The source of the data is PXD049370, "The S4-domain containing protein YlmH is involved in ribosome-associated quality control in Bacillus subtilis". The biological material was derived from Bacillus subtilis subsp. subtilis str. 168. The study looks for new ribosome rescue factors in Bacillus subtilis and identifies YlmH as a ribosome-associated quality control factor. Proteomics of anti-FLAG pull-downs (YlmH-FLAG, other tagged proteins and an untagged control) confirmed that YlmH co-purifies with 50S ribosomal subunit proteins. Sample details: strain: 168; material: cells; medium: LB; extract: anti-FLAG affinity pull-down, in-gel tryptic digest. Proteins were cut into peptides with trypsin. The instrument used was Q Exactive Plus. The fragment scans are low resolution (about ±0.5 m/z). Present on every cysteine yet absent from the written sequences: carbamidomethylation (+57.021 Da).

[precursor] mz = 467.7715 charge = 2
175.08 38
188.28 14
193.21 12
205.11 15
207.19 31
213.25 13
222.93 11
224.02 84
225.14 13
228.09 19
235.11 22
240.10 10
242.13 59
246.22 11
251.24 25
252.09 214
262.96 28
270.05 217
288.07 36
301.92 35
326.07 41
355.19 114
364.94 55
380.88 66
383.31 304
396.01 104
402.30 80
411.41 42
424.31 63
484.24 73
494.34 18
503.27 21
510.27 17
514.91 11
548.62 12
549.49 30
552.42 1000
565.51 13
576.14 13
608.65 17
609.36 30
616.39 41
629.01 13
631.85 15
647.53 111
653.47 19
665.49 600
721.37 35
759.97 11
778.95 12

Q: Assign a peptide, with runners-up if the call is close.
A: [Acetyl]-NLLTYLR - 85%

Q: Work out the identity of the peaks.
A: {"175.08": "y1", "242.13": "a2", "252.09": "b2-H2O", "270.05": "b2", "288.07": "y2", "355.19": "a3", "383.31": "b3", "484.24": "b4", "552.42": "y4", "647.53": "b5 or y5-H2O", "665.49": "y5"}

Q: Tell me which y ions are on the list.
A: y1, y2, y4 and y5.

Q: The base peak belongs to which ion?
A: Identity of m/z 552.42: y4 - the last 4 residues (TYLR), charge 1+.

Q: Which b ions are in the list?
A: b2, b3 and b4.